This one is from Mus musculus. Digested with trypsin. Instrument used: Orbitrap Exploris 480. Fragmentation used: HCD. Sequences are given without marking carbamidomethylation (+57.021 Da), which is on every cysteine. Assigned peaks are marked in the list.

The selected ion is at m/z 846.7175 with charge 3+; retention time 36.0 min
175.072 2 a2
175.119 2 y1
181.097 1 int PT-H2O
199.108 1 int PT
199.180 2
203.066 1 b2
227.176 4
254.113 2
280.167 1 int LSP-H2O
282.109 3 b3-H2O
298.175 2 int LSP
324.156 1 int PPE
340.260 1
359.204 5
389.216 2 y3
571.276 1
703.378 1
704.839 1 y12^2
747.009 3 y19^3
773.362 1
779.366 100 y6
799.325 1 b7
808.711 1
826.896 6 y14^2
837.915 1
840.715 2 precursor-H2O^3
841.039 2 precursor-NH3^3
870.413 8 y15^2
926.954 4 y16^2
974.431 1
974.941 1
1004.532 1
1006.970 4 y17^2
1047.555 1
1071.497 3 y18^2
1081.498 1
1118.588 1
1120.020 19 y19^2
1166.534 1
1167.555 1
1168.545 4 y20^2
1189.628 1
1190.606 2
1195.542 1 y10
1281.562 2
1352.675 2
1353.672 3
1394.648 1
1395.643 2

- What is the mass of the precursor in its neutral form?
  Mass (neutral) 2537.131 Da, computed as (m/z − 1.00728) × 3.

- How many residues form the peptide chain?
  Peptide length = 22 residues.

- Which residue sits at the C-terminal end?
  Arginine [R].

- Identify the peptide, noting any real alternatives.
  #1 DSPPECLSPFGRPTMSQFDVDR [almost certain, 99%]